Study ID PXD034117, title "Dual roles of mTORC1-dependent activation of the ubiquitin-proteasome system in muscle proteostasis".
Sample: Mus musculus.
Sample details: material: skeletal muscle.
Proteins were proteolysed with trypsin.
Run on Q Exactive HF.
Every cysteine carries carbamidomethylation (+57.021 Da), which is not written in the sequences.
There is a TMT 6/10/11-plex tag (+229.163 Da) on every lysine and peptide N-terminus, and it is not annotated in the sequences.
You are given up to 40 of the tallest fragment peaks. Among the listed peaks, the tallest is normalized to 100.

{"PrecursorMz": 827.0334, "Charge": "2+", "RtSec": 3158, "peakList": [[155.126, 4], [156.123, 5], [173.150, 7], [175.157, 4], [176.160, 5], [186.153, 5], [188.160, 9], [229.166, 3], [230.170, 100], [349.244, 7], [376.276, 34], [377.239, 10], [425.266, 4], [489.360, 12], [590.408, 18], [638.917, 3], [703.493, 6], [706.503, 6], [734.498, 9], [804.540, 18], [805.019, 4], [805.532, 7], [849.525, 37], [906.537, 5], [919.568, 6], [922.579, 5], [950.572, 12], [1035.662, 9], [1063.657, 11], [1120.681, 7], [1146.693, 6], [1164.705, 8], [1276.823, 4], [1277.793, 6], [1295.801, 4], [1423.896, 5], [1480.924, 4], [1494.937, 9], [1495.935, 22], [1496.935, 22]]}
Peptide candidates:
1. FKDTITLK 0.99
Mass error: +2.5 ppm; Intensity explained: 71%; Cleavages seen: 7 of 7; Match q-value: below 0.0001; From protein: Titin (Ttn, A2ASS6); Residues: 23256-23263; Organism: Mus musculus; Neutral mass: 1652.052 Da; Order not shown by the fragments: none
Explained peaks: 230.170 is tag ion, 349.244 is a1+, 376.276 is y1+, 377.239 is b1+, 489.360 is y2+, 590.408 is y3+, 638.917 is y7++, 703.493 is y4+, 706.503 is a2+, 734.498 is b2+, 804.540 is y5+, 849.525 is b3+, 919.568 is y6+, 922.579 is a4+, 950.572 is b4+, 1035.662 is a5+, 1063.657 is b5+, 1146.693 is b6-H2O+, 1164.705 is b6+, 1276.823 is y7+, 1277.793 is b7+